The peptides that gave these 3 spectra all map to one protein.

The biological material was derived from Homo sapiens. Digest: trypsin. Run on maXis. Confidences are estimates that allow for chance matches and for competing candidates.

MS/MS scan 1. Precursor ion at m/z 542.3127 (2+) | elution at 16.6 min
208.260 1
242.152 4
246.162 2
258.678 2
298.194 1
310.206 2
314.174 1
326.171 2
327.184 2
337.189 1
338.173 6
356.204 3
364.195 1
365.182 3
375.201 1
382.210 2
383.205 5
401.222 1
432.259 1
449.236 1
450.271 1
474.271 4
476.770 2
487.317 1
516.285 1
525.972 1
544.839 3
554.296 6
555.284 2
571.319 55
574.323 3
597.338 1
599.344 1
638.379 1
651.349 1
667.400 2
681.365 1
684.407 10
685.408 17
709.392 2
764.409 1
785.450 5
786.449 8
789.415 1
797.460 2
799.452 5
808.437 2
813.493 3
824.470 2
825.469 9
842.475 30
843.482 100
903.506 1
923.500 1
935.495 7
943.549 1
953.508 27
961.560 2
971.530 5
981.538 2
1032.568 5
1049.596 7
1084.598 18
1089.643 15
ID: LQGTLPVEAR, secure
Fragment matches: 375.201 -> y3, 474.271 -> y4, 571.319 -> y5, 684.407 -> y6, 785.450 -> y7, 842.475 -> y8, 242.152 -> b2, 554.296 -> y5-NH3, 824.470 -> y8-H2O, 953.508 -> y9-NH3, 476.770 -> y9-H2O 2+, 382.210 -> b4-H2O, 326.171 -> internal-PVE

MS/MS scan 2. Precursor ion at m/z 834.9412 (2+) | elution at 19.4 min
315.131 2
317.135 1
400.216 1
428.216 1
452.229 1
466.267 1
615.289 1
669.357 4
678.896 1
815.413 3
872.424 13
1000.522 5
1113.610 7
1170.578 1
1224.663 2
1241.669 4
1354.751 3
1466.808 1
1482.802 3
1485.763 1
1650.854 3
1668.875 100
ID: GEQIQLKGTVYNYR, secure
Fragment matches: 452.229 -> y3, 615.289 -> y4, 815.413 -> y6, 872.424 -> y7, 1000.522 -> y8, 1113.610 -> y9, 1241.669 -> y10, 1354.751 -> y11, 1482.802 -> y12, 315.131 -> b3, 428.216 -> b4, 669.357 -> b6, 1668.875 -> parent

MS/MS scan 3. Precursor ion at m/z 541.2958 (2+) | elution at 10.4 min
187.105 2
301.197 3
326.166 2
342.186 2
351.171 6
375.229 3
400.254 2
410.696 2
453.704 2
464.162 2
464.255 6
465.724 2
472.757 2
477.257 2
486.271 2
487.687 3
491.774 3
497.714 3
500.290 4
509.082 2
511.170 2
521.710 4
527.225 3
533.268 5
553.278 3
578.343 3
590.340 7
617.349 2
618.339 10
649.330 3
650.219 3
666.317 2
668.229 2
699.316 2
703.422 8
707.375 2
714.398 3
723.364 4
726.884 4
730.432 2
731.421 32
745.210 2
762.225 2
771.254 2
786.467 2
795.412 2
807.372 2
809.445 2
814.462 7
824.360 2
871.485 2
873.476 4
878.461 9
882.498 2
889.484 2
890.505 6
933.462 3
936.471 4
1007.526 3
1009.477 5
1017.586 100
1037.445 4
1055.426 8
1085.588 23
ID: GRQYLIM[Oxidation]GK, secure
Fragment matches: 351.171 -> y3, 464.255 -> y4, 342.186 -> b3, 618.339 -> b5, 731.421 -> b6, 878.461 -> b7, 187.105 -> y2-NH3, 400.254 -> y4-CH4SO, 1007.526 -> y8-NH3, 714.398 -> b6-NH3, 814.462 -> b7-CH4SO, 871.485 -> b8-CH4SO, 590.340 -> a5

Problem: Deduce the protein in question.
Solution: Complement C5 (C5, P01031).